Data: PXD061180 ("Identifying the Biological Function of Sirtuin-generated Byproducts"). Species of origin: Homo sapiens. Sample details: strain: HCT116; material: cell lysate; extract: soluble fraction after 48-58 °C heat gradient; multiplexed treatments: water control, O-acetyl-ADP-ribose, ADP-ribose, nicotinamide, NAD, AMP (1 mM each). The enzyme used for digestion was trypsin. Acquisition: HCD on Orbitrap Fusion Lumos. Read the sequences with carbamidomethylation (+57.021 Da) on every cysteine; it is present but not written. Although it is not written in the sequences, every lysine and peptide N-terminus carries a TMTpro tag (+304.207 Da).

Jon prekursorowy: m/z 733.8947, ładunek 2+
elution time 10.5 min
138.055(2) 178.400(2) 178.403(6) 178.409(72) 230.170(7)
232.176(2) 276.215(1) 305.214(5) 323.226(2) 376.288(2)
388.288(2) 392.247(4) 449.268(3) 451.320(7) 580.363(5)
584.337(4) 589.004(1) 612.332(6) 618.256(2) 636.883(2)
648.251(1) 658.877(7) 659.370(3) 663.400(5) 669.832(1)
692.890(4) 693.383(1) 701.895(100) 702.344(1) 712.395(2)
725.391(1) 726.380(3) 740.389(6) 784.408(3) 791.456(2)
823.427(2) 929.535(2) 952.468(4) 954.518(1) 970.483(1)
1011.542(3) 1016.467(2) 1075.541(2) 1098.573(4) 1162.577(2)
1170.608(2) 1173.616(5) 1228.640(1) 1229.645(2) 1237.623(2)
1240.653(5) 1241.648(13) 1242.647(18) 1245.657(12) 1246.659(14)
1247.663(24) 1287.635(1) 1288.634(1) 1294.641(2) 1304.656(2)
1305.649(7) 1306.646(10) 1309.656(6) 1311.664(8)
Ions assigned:
y1+ +K: 451.320
y2+ +E: 580.363
y6+: 1075.541
b1+ +S: 392.247
b2+ +G: 449.268
b3+ +Y: 612.332
b4+ +Q: 740.389
b6+ +M[Oxidation]E: 1016.467
y3-CH4SO+: 663.400
y4-CH4SO+: 791.456
y5-CH4SO+: 954.518
y6-CH4SO+: 1011.542
b5-CH4SO+: 823.427
b6-CH4SO+: 952.468
a3+: 584.337
a4+: 712.395
parent-CH4SO++: 701.895
intact tag: 305.214
Proposed sequence: SGYQM[Oxidation]EK (highly likely, 90%)
Elemental formula: C51[13C]14H105N11[15N]4O20S; Mass error: +1.1 ppm; From protein: CCA tRNA nucleotidyltransferase 1, mitochondrial (TRNT1, Q96Q11); Observed mass: 1465.775 Da; Order not fixed by the main ion series: none